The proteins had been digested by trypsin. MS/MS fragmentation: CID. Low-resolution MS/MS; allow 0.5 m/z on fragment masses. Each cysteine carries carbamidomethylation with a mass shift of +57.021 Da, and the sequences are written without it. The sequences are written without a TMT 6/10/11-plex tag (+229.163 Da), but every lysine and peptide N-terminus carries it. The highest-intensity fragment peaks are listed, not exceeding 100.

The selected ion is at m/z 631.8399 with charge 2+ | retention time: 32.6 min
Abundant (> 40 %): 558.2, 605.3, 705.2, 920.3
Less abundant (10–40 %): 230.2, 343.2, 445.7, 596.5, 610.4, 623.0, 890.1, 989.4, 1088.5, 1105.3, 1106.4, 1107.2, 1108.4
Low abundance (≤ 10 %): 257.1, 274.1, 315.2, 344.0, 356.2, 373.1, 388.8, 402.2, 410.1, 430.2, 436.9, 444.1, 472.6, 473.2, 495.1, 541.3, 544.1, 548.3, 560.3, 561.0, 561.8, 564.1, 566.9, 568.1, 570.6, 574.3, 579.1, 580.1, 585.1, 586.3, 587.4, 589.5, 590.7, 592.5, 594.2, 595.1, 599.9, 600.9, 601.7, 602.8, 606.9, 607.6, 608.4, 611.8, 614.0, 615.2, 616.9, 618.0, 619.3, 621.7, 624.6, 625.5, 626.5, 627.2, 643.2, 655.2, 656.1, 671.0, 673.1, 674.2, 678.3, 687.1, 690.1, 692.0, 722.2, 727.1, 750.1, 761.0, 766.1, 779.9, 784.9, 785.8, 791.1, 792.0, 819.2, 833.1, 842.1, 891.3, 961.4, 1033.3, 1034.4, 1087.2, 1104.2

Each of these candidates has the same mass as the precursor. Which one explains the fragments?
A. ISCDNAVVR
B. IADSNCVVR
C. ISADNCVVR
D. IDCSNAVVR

ISCDNAVVR (A). Ion types: b and y; matched: 15 for A, 7 for B, 9 for C and 12 for D.

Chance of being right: 99%
Ions assigned: 257.1 y2-NH3; 315.2 a1; 343.2 b1; 356.2 y3-NH3; 373.1 y3; 430.2 b2; 558.2 y5; 623.0 precursor-H2O(2+); 655.2 y6-H2O; 656.1 y6-H2O M+1; 687.1 b4-H2O; 705.2 b4; 920.3 y8; 989.4 b7; 1088.5 b8